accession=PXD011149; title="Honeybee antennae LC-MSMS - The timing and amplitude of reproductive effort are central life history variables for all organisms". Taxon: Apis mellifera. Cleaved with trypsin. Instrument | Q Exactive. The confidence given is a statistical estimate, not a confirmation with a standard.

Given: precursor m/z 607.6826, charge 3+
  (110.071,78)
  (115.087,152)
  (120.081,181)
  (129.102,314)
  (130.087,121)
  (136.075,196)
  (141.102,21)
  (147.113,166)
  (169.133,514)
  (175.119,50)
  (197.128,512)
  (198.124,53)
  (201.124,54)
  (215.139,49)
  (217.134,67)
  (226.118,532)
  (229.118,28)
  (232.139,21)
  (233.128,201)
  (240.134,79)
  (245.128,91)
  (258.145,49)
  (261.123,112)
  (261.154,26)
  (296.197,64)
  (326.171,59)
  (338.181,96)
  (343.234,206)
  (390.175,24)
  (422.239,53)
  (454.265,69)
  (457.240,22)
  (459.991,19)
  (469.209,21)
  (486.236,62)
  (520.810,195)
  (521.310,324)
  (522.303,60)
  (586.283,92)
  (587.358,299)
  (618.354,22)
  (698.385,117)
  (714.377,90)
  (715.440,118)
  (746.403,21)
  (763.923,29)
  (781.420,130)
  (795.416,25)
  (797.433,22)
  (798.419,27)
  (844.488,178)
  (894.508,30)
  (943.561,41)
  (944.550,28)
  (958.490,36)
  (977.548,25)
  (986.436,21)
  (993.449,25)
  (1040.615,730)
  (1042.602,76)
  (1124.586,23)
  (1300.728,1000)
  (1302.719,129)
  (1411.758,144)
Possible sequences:
1. VPVPQPYPVEKPFPVK: confident, 99%
Modifications: none
Protein: Tetra-peptide repeat homeobox protein 1 (100576418, A0A7M7GRS2)
Organism: Apis mellifera
Precursor neutral mass: 1820.026 Da
Interpreted peaks: imm(F) at 120.081; y1-H2O at 129.102; y1-NH3 at 130.087; imm(Y) at 136.075; y1 at 147.113; a2 at 169.133; b2 at 197.128; internal-PQ-CO at 198.124; internal-VE-CO at 201.124; internal-PF-CO at 217.134; internal-PQ at 226.118; internal-VE at 229.118; internal-PY-CO at 233.128; internal-EK-H2O at 240.134; internal-PF at 245.128; internal-EK at 258.145; internal-PY at 261.123; b3 at 296.197; internal-PVE at 326.171; y3 at 343.234; internal-PVPQ at 422.239; internal-PVEK at 454.265; internal-PQPY at 486.236; y9^2+ at 520.810; b5 at 521.310; internal-PYPVE at 586.283; y5 at 587.358; internal-PVEKPF at 698.385; internal-PYPVEK at 714.377; b7 at 781.420; y7 at 844.488; y8 at 943.561; b9 at 977.548; y9 at 1040.615; y11 at 1300.728; y12-NH3 at 1411.758